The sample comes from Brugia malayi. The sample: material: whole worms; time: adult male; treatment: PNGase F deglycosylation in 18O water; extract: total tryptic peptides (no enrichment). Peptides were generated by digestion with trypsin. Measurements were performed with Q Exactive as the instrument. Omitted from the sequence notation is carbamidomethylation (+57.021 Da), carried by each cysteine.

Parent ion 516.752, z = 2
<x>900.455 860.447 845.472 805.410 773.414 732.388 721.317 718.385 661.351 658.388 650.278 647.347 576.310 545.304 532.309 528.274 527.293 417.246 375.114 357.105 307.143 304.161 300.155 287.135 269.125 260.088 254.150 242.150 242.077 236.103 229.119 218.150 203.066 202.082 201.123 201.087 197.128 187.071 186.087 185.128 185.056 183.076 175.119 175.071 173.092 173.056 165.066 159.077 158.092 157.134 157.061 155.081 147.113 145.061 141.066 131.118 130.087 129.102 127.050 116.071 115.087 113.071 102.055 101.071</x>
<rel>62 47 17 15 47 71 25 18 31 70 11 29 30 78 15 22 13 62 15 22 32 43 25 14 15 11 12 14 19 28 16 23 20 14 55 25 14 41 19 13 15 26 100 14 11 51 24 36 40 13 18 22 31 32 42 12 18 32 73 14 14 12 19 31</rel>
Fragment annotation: y1 at 175.12, y2 at 304.16, y3 at 417.25, y4 at 545.30, y5 at 658.39, y6 at 773.41, y7 at 860.45, b2 at 173.06, b3 at 260.09, b4 at 375.11, y1-NH3 at 158.09, y2-NH3 at 287.14, y4-H2O at 527.29, y4-NH3 at 528.27, b3-H2O at 242.08, b4-H2O at 357.11, a2 at 145.06, imm Q at 101.07, imm E at 102.06
Call: GDSDLQIER
Probability correct: 50%
Other candidates: GDSDLQLER (50%)
Mass alone cannot separate the I and L versions.
Further peaks fit a co-eluting peptide: ADIAENSLAK (2+), giving y1 at 147.11, b2 at 187.07, y2 at 218.15, b3 at 300.16, y5 at 532.31, y6 at 661.35, y7 at 732.39, y8 at 845.47